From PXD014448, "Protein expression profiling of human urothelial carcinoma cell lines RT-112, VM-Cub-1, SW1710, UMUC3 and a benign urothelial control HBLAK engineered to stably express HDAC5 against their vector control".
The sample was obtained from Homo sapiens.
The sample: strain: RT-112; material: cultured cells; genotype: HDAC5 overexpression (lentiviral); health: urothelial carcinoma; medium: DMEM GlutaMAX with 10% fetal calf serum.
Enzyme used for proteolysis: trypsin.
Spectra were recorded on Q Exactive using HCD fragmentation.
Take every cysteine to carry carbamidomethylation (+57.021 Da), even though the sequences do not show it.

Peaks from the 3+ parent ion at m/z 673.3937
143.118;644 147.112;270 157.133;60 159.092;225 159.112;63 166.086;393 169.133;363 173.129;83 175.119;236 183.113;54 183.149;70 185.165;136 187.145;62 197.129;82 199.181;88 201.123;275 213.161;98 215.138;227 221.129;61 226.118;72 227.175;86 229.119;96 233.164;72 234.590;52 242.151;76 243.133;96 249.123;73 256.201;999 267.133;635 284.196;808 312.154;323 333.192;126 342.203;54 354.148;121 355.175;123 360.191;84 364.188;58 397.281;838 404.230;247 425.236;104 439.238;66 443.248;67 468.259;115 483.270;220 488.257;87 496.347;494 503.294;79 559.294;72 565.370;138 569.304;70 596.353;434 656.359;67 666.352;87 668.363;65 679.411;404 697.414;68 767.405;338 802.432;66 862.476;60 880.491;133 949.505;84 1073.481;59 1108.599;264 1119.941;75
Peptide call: TPKIVSGKVDILTYVAWK (prob. 99%)
Mods: none | Molecular formula: C96H156N22O25 | Monoisotopic mass: 2017.1612 Da | Precursor mass error: -1.0 ppm | Bonds covered: 9 of 17 | Source protein: Isoform 4 of L-lactate dehydrogenase A chain (LDHA, P00338-4) | Location: 74-91 | Taxon: Homo sapiens | Order taken from the database: T1-G7, K8-V9, D10-I11
What each peak is: y1 (147.112), imm. W (159.092), y2 (333.192), b7++ (342.203), y3 (404.230), y4 (503.294), y5 (666.352), y6 (767.405), y7-H2O (862.476), y7 (880.491), y9 (1108.599)